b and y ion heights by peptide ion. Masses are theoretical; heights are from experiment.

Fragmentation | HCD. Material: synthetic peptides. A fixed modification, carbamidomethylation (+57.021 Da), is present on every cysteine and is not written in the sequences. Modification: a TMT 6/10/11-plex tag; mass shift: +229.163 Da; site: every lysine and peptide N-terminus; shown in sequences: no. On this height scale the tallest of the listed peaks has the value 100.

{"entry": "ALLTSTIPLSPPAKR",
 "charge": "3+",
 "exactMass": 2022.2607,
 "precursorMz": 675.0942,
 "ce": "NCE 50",
 "ms2": [[175.119, 23, "y1"], [301.207, 78, "b1"], [302.211, 7, "y3++"], [350.737, 2, "y4++"], [399.263, 5, "y5++"], [414.291, 100, "b2"], [442.779, 2, "y6++"], [527.375, 63, "b3"], [532.377, 2, "y2"], [547.848, 2, "y8++"], [603.414, 2, "y3"], [628.423, 34, "b4"], [700.467, 8, "y4"], [715.455, 21, "b5"], [797.519, 16, "y5"], [816.503, 9, "b6"], [884.552, 7, "y6"], [929.587, 1, "b7"], [997.636, 4, "y7"], [1094.688, 13, "y8"]]}

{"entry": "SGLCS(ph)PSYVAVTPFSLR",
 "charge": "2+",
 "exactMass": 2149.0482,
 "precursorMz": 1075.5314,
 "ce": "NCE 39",
 "ms2": [[175.119, 95, "y1"], [288.203, 13, "y2"], [317.202, 37, "b1"], [374.224, 79, "b2"], [375.235, 15, "y3"], [487.308, 100, "b3"], [522.303, 3, "y4"], [619.356, 83, "y5"], [647.338, 34, "b4"], [720.404, 40, "y6"], [819.472, 14, "y7"], [890.509, 31, "y8"], [989.578, 16, "y9"], [1152.641, 10, "y10"], [1239.673, 6, "y11"], [1336.726, 52, "y12"]]}

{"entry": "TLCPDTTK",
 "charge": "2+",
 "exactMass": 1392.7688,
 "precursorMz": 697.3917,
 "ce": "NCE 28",
 "ms2": [[331.218, 100, "b1"], [376.276, 56, "y1"], [444.302, 94, "b2"], [475.744, 7, "y6++"], [477.323, 33, "y2"], [578.371, 20, "y3"], [604.333, 6, "b3"], [816.412, 10, "b5"], [917.460, 14, "b6"], [950.481, 74, "y6"], [1018.508, 16, "b7"], [1063.566, 50, "y7"]]}

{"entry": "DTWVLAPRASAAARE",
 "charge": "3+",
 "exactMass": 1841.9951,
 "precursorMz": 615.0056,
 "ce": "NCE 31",
 "ms2": [[148.060, 27, "y1"], [304.162, 6, "y2"], [345.197, 56, "b1"], [375.199, 8, "y3"], [446.245, 23, "b2"], [464.752, 19, "y9++"], [500.270, 14, "y10++"], [517.273, 9, "y5"], [556.812, 13, "y11++"], [584.837, 34, "b8++"], [604.305, 32, "y6"], [606.346, 24, "y12++"], [632.324, 71, "b3"], [663.872, 8, "b10++"], [675.342, 40, "y7"], [699.386, 25, "y13++"], [731.393, 100, "b4"], [734.909, 42, "b12++"], [749.910, 48, "y14++"], [770.428, 44, "b13++"], [915.514, 25, "b6"]]}

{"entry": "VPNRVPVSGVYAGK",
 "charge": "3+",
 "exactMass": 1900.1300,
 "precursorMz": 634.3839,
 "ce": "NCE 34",
 "ms2": [[329.239, 90, "b1"], [334.202, 5, "y4++"], [348.721, 40, "b4++"], [376.276, 15, "y1"], [398.256, 12, "b5++"], [433.297, 46, "y2"], [446.782, 3, "b6++"], [496.316, 7, "b7++"], [504.334, 46, "y3"], [539.832, 8, "b8++"], [540.334, 7, "b3"], [553.824, 5, "y9++"], [568.343, 17, "b9++"], [617.877, 30, "b10++"], [667.398, 45, "y4"], [681.409, 2, "y11++"], [696.435, 2, "b4"], [699.409, 19, "b11++"], [734.927, 11, "b12++"], [738.430, 1, "y12++"], [766.466, 4, "y5"], [786.957, 100, "y13++"], [823.488, 8, "y6"], [910.520, 11, "y7"], [991.625, 1, "b7"], [1009.588, 1, "y8"], [1078.657, 1, "b8"], [1106.641, 9, "y9"], [1135.678, 2, "b9"], [1205.709, 2, "y10"], [1234.747, 2, "b10"]]}

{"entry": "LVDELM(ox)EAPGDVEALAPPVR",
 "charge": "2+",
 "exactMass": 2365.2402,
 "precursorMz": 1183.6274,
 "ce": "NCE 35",
 "ms2": [[175.119, 16, "y1"], [343.254, 56, "b1"], [371.240, 4, "y3"], [442.323, 38, "b2"], [468.293, 64, "y4"], [539.330, 18, "y5"], [557.350, 93, "b3"], [652.414, 7, "y6"], [686.392, 62, "b4"], [723.451, 31, "y7"], [799.476, 49, "b5"], [852.494, 7, "y8"], [946.512, 9, "b6"], [951.562, 78, "y9"], [1066.589, 4, "y10"], [1075.554, 20, "b7"], [1123.611, 7, "y11"], [1146.591, 29, "b8"], [1220.663, 100, "y12"], [1291.700, 44, "y13"], [1415.693, 7, "b11"], [1420.743, 27, "y14"], [1567.778, 4, "y15"], [1643.804, 2, "b13"], [1680.863, 4, "y16"], [1809.905, 4, "y17"], [1827.925, 2, "b15"], [1898.962, 4, "b16"], [1924.932, 2, "y18"]]}

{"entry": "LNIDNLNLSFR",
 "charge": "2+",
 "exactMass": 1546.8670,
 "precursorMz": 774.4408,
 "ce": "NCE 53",
 "ms2": [[175.119, 87, "y1"], [322.187, 18, "y2"], [343.254, 86, "b1"], [409.219, 13, "y3"], [457.297, 100, "b2"], [522.303, 7, "y4"], [570.381, 21, "b3"], [636.346, 4, "y5"], [685.408, 68, "b4"], [749.430, 2, "y6"], [799.451, 38, "b5"], [863.473, 9, "y7"], [912.535, 2, "b6"], [1026.578, 3, "b7"]]}

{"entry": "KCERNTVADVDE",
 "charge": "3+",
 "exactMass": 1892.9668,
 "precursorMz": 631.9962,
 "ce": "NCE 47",
 "ms2": [[148.060, 100, "y1"], [263.087, 55, "y2"], [294.218, 10, "b1++"], [374.233, 14, "b2++"], [438.754, 26, "b3++"], [516.805, 12, "b4++"], [573.826, 11, "b5++"], [587.428, 7, "b1"], [624.350, 15, "b6++"], [673.884, 13, "b7++"], [709.403, 9, "b8++"], [747.459, 1, "b2"], [766.916, 27, "b9++"], [876.501, 3, "b3"]]}